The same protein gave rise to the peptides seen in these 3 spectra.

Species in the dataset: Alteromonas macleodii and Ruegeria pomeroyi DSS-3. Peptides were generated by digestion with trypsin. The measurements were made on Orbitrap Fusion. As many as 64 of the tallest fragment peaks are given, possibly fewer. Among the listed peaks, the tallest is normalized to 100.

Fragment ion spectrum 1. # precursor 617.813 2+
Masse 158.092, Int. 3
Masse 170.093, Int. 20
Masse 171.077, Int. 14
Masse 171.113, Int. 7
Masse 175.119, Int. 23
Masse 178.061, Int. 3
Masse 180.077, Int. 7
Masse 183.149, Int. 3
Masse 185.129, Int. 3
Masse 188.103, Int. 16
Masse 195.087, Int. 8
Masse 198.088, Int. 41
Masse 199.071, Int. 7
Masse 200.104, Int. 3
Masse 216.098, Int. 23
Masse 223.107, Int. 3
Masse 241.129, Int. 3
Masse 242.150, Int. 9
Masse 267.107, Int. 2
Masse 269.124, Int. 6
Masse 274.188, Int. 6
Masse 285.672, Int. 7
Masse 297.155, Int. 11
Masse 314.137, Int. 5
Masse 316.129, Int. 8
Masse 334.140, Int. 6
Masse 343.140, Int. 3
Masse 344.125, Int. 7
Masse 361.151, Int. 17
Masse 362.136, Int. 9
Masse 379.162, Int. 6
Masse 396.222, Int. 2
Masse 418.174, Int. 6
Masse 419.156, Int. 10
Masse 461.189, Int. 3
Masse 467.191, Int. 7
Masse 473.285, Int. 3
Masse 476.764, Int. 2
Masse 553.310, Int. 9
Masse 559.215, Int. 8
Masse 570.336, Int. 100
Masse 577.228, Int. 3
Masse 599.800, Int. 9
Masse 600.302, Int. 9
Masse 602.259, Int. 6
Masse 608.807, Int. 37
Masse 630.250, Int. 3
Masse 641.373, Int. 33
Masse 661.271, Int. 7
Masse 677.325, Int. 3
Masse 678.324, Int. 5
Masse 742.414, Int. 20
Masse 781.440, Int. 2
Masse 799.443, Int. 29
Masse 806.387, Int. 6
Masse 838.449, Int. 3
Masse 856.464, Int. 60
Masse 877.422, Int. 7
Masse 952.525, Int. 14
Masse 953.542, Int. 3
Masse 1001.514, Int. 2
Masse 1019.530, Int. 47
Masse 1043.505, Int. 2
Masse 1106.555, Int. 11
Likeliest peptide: QSYGGTAPAQVR
How sure: very high, 99%
Peak identities:
158.092,y1-NH3+
175.119,y1+
188.103,a2+
198.088,b2-H2O+
199.071,b2-NH3+
200.104,int(AQ)
216.098,b2+
274.188,y2+
297.155,int(PAQ)
361.151,b3-H2O+
362.136,b3-NH3+
379.162,b3+
396.222,int(PAQV)
418.174,b4-H2O+
419.156,b4-NH3+
473.285,y4+
553.310,y5-NH3+
570.336,y5+
577.228,b6-NH3+
608.807,p-H2O++
641.373,y6+
742.414,y7+
781.440,y8-H2O+
799.443,y8+
838.449,y9-H2O+
856.464,y9+
1001.514,y10-H2O+
1019.530,y10+
1106.555,y11+

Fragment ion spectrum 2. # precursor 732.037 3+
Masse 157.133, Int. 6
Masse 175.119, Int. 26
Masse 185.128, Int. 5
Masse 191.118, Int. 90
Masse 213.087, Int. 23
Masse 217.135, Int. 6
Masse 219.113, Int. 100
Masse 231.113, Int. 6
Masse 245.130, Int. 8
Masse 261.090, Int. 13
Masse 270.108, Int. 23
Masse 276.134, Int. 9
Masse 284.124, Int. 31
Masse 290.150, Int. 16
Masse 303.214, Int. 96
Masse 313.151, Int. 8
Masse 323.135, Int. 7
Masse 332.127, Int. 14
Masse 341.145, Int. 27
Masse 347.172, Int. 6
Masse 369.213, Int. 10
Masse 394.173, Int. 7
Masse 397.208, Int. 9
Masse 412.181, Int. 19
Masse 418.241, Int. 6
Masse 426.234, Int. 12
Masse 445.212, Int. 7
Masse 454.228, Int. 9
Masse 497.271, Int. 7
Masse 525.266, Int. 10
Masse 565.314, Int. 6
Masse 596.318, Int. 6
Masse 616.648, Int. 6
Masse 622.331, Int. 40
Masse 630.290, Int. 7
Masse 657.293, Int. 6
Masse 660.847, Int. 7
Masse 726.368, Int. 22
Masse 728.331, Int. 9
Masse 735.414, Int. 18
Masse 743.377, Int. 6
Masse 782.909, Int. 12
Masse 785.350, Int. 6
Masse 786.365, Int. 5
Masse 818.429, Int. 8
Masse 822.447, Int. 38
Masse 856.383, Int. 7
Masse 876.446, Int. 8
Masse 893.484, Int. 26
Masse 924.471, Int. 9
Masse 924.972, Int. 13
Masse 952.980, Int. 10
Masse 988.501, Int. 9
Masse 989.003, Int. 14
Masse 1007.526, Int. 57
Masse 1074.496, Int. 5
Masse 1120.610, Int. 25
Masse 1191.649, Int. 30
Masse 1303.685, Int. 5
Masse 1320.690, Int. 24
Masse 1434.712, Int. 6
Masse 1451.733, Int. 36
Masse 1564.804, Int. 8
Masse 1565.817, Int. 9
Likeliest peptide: FAAGPDAIMEAINASIGFDKR
How sure: very high, 99%
Peak identities:
157.133,int(AI-CO)
175.119,y1+
185.128,int(AI)
191.118,a2+
213.087,int(PD)
217.135,int(IM-CO)
219.113,b2+
245.130,int(IM)
261.090,int(ME)
270.108,int(GPD)
284.124,int(PDA)
290.150,b3+
303.214,y2+
332.127,int(MEA)
341.145,int(AGPD)
347.172,b4+
397.208,int(PDAI)
418.241,y3+
445.212,int(AIME)
565.314,y4+
622.331,y5+
630.290,b7+
657.293,int(PDAIME)
660.847,y12++
726.368,y13++
735.414,y6+
743.377,b8+
782.909,y14++
818.429,y15++
822.447,y7+
893.484,y8+
924.471,y17++
924.972,y17++ isotope
952.980,y18++
988.501,y19++
989.003,y19++ isotope
1007.526,y9+
1074.496,b11+
1120.610,y10+
1191.649,y11+
1320.690,y12+
1434.712,y13-NH3+
1451.733,y13+
1564.804,y14+
1565.817,y14+ isotope

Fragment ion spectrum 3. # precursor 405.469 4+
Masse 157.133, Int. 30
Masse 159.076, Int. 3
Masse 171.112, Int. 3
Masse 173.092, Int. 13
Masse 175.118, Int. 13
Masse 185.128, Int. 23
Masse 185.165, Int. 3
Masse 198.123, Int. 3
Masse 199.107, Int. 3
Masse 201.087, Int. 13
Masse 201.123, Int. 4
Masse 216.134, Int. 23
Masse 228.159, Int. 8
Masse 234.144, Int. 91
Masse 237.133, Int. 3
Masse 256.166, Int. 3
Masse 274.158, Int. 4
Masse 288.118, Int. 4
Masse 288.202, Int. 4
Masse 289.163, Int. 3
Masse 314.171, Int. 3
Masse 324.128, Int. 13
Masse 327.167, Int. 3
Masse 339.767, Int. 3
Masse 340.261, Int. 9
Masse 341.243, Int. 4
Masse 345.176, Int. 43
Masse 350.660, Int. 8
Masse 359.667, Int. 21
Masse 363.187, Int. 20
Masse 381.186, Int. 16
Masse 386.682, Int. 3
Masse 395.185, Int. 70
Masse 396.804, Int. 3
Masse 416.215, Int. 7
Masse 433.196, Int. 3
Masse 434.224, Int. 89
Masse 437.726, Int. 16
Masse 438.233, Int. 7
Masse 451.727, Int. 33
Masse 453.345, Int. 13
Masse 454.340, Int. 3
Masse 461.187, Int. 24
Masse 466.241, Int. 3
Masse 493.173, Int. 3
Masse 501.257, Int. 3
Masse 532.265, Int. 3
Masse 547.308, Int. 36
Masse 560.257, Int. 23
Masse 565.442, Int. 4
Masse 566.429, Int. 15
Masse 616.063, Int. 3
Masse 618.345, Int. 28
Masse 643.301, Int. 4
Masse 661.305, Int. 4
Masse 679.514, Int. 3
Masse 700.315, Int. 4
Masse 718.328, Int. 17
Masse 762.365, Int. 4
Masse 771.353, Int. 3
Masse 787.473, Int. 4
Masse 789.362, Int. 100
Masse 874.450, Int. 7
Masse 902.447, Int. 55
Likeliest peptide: DAHHVTGALVALAESK
How sure: very high, 99%
Peak identities:
157.133,int(AL-CO)
159.076,a2+
171.112,int(VA)
173.092,y3-H2O++
185.128,int(AL)
201.087,int(AE)
201.123,int(VT)
216.134,y2-H2O+
234.144,y2+
237.133,int(HV)
256.166,int(ALA)
274.158,y5++
288.118,int(AES)
314.171,int(LAE)
324.128,b3+
345.176,y3-H2O+
350.660,b7-H2O++
359.667,b7++
363.187,y3+
395.185,b8++
416.215,y4-H2O+
433.196,a4+
434.224,y4+
451.727,b9++
461.187,b4+
501.257,b10++
532.265,a5+
547.308,y5+
560.257,b5+
618.345,y6+
661.305,b6+
700.315,b7-H2O+
718.328,b7+
771.353,b8-H2O+
789.362,b8+
874.450,a9+
902.447,b9+

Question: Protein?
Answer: Argininosuccinate lyase (argH, Q5LXC0, Ruegeria pomeroyi).

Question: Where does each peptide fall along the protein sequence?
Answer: FAAGPDAIMEAINASIGFDKR (14-34), DAHHVTGALVALAESK (389-404), QSYGGTAPAQVR (441-452).

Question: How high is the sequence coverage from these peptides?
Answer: Covered: 49 of 463 residues = 11%.